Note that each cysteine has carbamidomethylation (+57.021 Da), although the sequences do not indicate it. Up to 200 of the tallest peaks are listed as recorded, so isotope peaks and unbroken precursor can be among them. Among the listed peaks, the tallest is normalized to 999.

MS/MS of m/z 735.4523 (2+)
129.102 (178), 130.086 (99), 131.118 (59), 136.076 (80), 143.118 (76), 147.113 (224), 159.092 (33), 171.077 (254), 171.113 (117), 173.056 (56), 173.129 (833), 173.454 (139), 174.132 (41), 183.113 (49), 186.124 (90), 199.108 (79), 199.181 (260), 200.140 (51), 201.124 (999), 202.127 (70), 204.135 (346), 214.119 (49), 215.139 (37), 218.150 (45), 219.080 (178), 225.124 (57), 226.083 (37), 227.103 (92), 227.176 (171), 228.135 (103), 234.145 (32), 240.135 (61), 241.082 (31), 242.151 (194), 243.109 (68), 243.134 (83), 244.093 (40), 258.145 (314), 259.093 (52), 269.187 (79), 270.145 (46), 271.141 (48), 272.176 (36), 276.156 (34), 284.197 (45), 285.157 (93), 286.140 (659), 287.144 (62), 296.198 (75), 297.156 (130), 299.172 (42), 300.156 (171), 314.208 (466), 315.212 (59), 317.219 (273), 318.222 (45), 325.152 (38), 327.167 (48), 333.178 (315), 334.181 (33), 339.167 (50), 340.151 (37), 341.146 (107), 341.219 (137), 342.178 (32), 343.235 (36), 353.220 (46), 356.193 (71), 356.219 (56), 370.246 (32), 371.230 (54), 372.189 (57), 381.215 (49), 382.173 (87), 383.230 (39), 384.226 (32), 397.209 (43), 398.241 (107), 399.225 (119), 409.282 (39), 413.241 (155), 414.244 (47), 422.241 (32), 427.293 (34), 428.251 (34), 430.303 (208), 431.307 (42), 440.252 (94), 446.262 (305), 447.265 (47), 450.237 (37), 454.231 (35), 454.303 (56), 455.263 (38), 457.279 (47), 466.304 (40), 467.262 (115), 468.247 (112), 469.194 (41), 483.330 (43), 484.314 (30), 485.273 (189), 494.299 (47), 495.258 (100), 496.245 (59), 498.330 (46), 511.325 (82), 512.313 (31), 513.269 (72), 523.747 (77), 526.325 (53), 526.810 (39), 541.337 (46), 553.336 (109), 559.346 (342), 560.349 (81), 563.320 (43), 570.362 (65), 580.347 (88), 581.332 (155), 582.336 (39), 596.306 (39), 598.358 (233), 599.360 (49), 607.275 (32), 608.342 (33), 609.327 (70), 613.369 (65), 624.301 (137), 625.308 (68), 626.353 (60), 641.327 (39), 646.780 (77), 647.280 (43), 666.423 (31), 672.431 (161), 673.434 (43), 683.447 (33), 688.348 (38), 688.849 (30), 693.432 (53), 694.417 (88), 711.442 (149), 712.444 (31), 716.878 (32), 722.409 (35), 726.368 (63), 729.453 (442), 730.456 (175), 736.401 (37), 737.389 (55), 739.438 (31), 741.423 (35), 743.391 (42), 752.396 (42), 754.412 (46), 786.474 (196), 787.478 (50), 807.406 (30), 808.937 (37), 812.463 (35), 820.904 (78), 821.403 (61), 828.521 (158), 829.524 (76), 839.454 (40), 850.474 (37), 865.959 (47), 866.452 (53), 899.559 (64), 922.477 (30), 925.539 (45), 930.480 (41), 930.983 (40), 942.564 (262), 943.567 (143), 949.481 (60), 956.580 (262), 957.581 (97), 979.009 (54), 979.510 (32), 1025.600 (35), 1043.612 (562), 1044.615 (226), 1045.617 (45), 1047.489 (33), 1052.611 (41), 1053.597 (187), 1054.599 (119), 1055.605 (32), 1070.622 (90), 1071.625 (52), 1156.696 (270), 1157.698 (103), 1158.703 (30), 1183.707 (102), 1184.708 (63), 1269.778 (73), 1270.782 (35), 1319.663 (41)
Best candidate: SIILSGINLLIGEK (0.99)
Modified residues: none
Monoisotopic mass: 1468.8865 Da
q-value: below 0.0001
Taxon: Fusobacterium nucleatum
Residues whose order the peaks leave open: S1-I2
Ions assigned:
  129.102 y(1)-H2O
  130.086 y(1)-NH3
  147.113 y(1)
  173.129 a(2)
  174.132 a(2) isotope
  183.113 b(2)-H2O
  201.124 b(2)
  202.127 b(2) isotope
  258.145 y(2)-H2O
  276.156 y(2)
  284.197 int(LIG)
  285.157 int(GIN)
  296.198 b(3)-H2O
  300.156 int(IGE)
  314.208 b(3)
  315.212 b(3) isotope
  333.178 y(3)
  334.181 y(3) isotope
  341.219 int(INL)
  371.230 int(ILSG)
  372.189 int(SGIN)
  398.241 int(GINL)
  409.282 b(4)-H2O
  413.241 int(LIGE)
  414.244 int(LIGE) isotope
  427.293 b(4)
  428.251 y(4)-H2O
  446.262 y(4)
  447.265 y(4) isotope
  454.303 int(INLL)
  541.337 y(5)-H2O
  553.336 b(6)-H2O
  559.346 y(5)
  560.349 y(5) isotope
  666.423 b(7)-H2O
  672.431 y(6)
  673.434 y(6) isotope
  786.474 y(7)
  787.478 y(7) isotope
  899.559 y(8)
  956.580 y(9)
  957.581 y(9) isotope
  1025.600 y(10)-H2O
  1043.612 y(10)
  1044.615 y(10) isotope
  1045.617 y(10) 2nd isotope
  1156.696 y(11)
  1157.698 y(11) isotope
  1158.703 y(11) 2nd isotope
  1269.778 y(12)
  1270.782 y(12) isotope
Likely co-fragmented peptide: DGILQNVGLELLGK (2+), giving b(2) 173.056, y(2) 204.135, b(3) 286.140, y(3) 317.219, b(4) 399.225, y(4) 430.303, b(6) 641.327, y(7) 729.453, y(8) 828.521, y(9) 942.564, y(10) 1070.622, y(11) 1183.707

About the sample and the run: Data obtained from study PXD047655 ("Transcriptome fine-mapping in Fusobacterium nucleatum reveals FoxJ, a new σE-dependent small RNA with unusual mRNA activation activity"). Organism: Fusobacterium nucleatum subsp. nucleatum ATCC 23726. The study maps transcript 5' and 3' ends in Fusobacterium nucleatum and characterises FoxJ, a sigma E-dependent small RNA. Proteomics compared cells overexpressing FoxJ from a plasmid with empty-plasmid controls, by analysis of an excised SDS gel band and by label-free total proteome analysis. Recorded for this sample: strain: ATCC 23726; material: cells; genome: NZ_CP028109.1. Enzymatic digestion was performed using trypsin. Peptides were fragmented with HCD and the spectra were recorded on Orbitrap Fusion.